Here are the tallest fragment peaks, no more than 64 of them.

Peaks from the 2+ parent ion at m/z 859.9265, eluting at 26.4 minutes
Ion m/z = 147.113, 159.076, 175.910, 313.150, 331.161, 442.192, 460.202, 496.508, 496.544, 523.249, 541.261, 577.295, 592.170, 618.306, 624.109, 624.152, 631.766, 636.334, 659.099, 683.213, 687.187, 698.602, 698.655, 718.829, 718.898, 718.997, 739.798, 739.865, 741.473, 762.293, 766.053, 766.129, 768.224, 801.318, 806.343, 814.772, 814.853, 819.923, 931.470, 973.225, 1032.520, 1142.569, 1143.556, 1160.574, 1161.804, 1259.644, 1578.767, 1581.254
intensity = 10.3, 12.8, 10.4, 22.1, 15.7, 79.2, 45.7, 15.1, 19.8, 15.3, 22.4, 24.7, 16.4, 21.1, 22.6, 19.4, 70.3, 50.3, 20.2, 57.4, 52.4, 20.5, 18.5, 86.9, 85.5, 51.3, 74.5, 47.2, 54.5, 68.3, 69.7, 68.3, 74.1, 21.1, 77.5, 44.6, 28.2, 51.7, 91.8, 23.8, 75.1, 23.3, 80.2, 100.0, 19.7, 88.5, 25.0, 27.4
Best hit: TGATEVQTALEDNLEK (secure, 99%)
Mods: none | Calculated monoisotopic mass: 1717.8370 Da | Bonds covered: 8 of 15 | Measured neutral mass: 1717.838 Da | Residues the ladder does not order: T1-G2, A3-T4, A9-E11, D12-E15
Ions assigned:
147.113  y1
159.076  b2
313.150  b4-H2O
331.161  b4
442.192  b5-H2O
460.202  b5
541.261  b6-H2O
618.306  y5
931.470  y8
1032.520  y9
1142.569  y10-H2O
1143.556  y10-NH3
1160.574  y10
1259.644  y11

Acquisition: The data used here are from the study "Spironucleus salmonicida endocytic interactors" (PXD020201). In terms of species, the sample is from Spironucleus salmonicida. Enzymatic digestion was performed using trypsin. Run on Orbitrap Fusion Lumos.